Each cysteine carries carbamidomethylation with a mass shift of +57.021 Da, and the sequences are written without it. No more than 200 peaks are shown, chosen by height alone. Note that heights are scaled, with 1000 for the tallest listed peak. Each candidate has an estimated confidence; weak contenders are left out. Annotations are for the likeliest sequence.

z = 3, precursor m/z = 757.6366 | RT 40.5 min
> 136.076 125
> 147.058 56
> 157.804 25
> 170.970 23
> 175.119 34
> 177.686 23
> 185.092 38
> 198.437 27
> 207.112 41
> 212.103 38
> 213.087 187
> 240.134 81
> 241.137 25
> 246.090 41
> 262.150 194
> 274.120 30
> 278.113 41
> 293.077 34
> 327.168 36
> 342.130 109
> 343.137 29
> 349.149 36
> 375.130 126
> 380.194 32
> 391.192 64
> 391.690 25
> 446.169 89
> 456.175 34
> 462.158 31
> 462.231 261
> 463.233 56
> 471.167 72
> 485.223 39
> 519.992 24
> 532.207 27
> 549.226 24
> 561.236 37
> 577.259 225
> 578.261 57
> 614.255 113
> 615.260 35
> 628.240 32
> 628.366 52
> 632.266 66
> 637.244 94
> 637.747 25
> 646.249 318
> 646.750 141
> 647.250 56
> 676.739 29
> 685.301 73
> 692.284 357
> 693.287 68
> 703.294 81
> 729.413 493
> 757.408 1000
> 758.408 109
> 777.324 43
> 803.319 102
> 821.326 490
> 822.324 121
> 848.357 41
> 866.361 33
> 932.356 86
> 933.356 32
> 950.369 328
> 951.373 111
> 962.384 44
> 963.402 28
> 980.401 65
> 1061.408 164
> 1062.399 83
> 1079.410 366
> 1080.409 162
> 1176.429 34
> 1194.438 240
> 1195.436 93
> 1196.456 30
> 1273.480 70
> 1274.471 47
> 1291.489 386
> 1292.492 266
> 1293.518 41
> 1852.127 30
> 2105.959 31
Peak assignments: 175.119 [y1+], 262.150 [y2+], 391.192 [y3+], 462.231 [y4+], 577.259 [y5+], 692.284 [y6+], 821.326 [y7+], 950.369 [y8+], 1079.410 [y9+], 1194.438 [y10+], 1291.489 [y11+], 646.249 [y11++], 632.266 [b6+], 803.319 [y7-H2O+], 932.356 [y8-H2O+], 1061.408 [y9-H2O+], 1176.429 [y10-H2O+], 1273.480 [y11-H2O+], 637.244 [y11-H2O++], 240.134 [b3-H2O+], 614.255 [b6-H2O+], 685.301 [b7-H2O+], 848.357 [b8-H2O+], 185.092 [internal PD-CO], 212.103 [internal NP], 213.087 [internal PD], 278.113 [internal YN], 342.130 [internal PDE], 349.149 [internal AYN], 375.130 [internal CAE[Methyl]], 446.169 [internal CAE[Methyl]A], 456.175 [internal NPDE], 136.076 [immonium Y], 241.137 [b3-H2O+ iso1], 463.233 [y4+ iso1], 578.261 [y5+ iso1], 615.260 [b6-H2O+ iso1], 637.747 [y11-H2O++ iso1], 646.750 [y11++ iso1], 647.250 [y11++ iso2], 693.287 [y6+ iso1], 822.324 [y7+ iso1], 933.356 [y8-H2O+ iso1], 951.373 [y8+ iso1], 1080.409 [y9+ iso1], 1195.436 [y10+ iso1], 1292.492 [y11+ iso1]
Best hit: ASVCAE[Methyl]AYNPDEEEDDAESR
Match confidence: 0.85
Elemental formula: C90H135N25O42S; Calculated mass: 2269.8917 Da; Backbone bonds with an ion: 12 of 19; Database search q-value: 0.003; Protein: cAMP-dependent protein kinase type II-beta regulatory subunit (Prkar2b, P12369); Location: 111-130; Taxon: Rattus norvegicus; Residues whose order the peaks leave open: A1-E6, A7-N9

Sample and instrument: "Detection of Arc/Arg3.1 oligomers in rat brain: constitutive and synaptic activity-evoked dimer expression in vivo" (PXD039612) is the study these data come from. The sample comes from Rattus norvegicus. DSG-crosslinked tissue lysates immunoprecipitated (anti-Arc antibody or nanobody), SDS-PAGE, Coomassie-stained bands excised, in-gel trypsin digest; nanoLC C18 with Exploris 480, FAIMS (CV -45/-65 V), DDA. The proteins underwent trypsin digestion. Fragmentation was carried out by HCD, with Orbitrap Exploris 480 as the instrument.